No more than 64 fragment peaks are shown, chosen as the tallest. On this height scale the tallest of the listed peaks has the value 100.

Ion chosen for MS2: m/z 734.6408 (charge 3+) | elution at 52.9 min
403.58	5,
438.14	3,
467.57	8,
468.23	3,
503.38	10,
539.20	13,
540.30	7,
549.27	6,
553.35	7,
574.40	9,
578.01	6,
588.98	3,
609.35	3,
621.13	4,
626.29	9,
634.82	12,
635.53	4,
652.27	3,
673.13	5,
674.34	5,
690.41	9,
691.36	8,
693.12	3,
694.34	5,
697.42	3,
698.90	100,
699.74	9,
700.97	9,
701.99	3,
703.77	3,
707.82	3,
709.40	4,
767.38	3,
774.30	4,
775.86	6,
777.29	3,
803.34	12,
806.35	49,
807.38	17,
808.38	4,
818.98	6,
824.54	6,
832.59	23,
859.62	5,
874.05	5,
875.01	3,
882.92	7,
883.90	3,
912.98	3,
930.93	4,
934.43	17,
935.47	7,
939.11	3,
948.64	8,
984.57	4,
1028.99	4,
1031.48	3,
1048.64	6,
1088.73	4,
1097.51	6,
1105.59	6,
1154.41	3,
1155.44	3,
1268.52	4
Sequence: M[Oxidation]HS[Dehydrated]MNGFMYGNQPGLTMC[Carbamidomethyl]K - toss-up; or MHS[Dehydrated]M[Oxidation]NGFMYGNQPGLTMC[Carbamidomethyl]K - long shot
Localization is not certain.
Precursor neutral mass: 2200.901 Da
Fragment matches for the leading candidate:
438.14: y3
539.20: y4
652.27: y5
709.40: y6
806.35: y7
1048.64: y9
1105.59: y10
553.35: y10^2+
859.62: y15^2+
803.34: b7
1097.51: b9
549.27: b9^2+
1154.41: b10
578.01: b10^2+
698.90: b12^2+
775.86: b14^2+
832.59: b15^2+
882.92: b16^2+
948.64: b17^2+
634.82: b11^2+ or y11^2+
934.43: y8 or b8
807.38: y7 isotope

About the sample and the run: Material from Homo sapiens was analysed. Conditions of this sample: material: blood plasma, immunodepleted of 14 abundant proteins. Protein cleavage by trypsin. Instrument = LTQ Orbitrap Elite; fragmentation = CID. The fragment scans are low resolution (about ±0.5 m/z).